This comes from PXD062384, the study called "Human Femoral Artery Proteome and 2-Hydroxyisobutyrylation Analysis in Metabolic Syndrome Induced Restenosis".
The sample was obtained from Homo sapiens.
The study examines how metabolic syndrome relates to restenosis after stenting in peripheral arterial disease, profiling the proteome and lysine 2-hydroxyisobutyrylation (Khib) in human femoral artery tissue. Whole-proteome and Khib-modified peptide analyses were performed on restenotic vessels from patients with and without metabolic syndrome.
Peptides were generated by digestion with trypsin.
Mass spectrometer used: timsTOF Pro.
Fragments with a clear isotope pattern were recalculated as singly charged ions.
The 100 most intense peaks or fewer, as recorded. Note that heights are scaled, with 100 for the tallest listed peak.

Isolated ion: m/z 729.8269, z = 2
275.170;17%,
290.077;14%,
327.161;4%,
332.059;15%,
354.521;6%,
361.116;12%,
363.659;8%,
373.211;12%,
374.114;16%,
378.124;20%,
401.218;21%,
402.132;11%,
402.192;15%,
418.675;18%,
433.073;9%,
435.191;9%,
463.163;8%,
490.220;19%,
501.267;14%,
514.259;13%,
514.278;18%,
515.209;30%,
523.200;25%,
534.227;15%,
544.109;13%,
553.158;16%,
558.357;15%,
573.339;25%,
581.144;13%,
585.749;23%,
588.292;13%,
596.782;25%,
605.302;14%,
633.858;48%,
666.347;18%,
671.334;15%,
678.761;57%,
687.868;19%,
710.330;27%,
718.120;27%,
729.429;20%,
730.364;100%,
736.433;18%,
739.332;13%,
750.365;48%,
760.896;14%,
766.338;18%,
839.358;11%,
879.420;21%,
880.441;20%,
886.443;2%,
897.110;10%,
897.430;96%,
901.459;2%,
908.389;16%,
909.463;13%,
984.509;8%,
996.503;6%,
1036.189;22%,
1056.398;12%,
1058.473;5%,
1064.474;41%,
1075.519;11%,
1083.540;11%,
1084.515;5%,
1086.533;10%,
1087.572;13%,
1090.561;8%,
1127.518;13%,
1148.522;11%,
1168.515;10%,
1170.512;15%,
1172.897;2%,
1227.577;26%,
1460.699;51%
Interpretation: AC[Carbamidomethyl]GSSVFSSGIC[Carbamidomethyl]AR
P(correct): 90%
PTMs: carbamidomethylation on C2 and carbamidomethylation on C12; Theoretical neutral mass: 1457.6391 Da; Intensity explained: 17%; Cleavages seen: 5 of 13; Species: Homo sapiens
Annotation:
897.430	y8
750.365	y7
1227.577	y12
879.420	y8-18
605.302	y12-18^2
501.267	y4-18
1083.540	y10
463.163	b5
996.503	y9